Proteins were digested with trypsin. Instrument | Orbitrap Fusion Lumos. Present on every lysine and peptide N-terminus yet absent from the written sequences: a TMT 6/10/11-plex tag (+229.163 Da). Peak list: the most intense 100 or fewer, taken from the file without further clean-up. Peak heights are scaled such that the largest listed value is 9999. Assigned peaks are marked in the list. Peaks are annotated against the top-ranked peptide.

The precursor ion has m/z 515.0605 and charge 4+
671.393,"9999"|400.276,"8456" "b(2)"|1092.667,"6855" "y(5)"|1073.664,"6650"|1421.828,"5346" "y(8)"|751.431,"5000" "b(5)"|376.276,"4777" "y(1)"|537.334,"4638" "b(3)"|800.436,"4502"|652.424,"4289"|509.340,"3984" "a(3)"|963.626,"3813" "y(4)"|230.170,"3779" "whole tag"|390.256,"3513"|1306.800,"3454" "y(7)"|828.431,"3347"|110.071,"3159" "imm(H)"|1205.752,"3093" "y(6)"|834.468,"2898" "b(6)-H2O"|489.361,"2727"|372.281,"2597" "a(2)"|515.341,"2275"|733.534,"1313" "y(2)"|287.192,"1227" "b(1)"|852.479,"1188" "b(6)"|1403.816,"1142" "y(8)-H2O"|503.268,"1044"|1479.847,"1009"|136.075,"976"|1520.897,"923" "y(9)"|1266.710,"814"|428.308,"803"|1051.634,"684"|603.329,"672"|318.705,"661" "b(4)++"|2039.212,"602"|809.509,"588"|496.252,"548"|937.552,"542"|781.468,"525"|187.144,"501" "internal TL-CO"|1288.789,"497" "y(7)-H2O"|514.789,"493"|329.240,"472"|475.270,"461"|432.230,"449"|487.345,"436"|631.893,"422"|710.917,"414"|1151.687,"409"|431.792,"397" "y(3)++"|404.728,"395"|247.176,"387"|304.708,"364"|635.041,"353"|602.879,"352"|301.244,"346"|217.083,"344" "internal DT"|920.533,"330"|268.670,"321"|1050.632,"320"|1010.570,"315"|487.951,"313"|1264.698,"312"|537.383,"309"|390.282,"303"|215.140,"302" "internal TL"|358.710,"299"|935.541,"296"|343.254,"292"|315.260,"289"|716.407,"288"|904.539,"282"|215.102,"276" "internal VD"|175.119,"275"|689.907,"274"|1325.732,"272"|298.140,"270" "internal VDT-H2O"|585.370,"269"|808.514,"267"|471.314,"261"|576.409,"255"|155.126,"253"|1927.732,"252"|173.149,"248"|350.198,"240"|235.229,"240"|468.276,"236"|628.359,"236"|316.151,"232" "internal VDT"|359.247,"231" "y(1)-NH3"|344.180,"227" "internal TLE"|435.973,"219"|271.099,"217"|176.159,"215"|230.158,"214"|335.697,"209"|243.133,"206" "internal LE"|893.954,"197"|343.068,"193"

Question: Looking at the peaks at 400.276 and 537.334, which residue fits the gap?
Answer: Difference 137.058, in line with histidine (H) (residue mass 137.059).

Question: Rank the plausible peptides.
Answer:
#1 GIHVDTLETEKK [0.99]

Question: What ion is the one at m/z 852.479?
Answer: The ion b(6) accounts for m/z 852.479: the first 6 residues (GIHVDT), charge 1+.

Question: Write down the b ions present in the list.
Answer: b1, b2, b3, b4, b5 and b6.